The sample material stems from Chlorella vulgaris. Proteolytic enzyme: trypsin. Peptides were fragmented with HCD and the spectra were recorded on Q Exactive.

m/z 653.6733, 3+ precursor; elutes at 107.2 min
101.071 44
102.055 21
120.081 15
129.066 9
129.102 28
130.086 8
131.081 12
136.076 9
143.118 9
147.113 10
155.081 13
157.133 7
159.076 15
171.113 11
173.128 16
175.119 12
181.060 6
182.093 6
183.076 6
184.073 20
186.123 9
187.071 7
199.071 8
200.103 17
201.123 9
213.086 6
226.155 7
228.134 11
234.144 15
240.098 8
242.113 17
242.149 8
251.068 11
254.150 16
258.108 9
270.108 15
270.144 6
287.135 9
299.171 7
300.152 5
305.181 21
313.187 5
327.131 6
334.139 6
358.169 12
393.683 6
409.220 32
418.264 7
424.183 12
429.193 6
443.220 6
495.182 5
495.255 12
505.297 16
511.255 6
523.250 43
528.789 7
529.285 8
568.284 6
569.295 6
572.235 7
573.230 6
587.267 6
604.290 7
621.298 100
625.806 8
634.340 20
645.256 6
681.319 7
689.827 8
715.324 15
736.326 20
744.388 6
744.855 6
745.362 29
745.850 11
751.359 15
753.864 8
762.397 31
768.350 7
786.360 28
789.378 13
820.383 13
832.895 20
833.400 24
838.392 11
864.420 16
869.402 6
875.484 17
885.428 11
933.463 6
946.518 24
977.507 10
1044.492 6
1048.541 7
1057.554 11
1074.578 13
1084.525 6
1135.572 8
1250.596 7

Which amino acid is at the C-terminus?
Lysine, symbol K.

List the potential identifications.
LGEESAQAVQAIQESIASK - 99%

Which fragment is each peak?
101.071  immonium Q
102.055  immonium E
129.102  y1-H2O+
130.086  y1-NH3+
143.118  a2+
147.113  y1+
171.113  b2+
201.123  y4-NH3++
234.144  y2+
287.135  SAQ internal
299.171  QAV internal
300.152  b3+
305.181  y3+
313.187  QAI internal
358.169  SAQA internal
418.264  y4+
429.193  b4+
505.297  y5+
528.789  y10-H2O++
587.267  b6+
634.340  y6+
715.324  b7+
744.388  y7-H2O+
762.397  y7+
768.350  b8-H2O+
786.360  b8+
875.484  y8+
885.428  b9+
946.518  y9+
1057.554  y10-NH3+
1074.578  y10+
1084.525  b11+